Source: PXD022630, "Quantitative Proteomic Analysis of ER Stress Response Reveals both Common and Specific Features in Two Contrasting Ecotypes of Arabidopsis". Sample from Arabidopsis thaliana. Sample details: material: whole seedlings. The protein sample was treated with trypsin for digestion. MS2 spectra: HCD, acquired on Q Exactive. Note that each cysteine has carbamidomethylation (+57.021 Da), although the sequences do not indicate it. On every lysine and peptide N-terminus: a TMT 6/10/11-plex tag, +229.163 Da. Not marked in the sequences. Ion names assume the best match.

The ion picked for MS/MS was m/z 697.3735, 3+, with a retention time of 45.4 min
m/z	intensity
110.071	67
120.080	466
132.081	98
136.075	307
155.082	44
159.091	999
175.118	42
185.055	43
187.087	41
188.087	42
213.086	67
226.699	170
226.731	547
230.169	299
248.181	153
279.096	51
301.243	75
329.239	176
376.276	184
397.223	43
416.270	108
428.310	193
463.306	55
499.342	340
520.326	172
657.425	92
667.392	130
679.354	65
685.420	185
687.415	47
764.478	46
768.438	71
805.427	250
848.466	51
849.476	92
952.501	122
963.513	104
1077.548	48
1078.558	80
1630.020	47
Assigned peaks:
376.28  y1 +K
463.31  y2 +S
520.33  y3 +G
667.39  y4 +F
768.44  y5 +T
416.27  b2 +SV
805.43  b5 +PYE
952.50  b6 +F
120.08  imm(F)
136.08  imm(Y)
230.17  cleaved tag
Best match: SVPYEFLQETFGSK (very strong)
Error: -7.2 ppm | Intensity explained: 35% | Cleavages seen: 8 of 13 | Precursor neutral mass: 2089.099 Da | Order taken from the database: S1-V2, P3-E5, L7-E9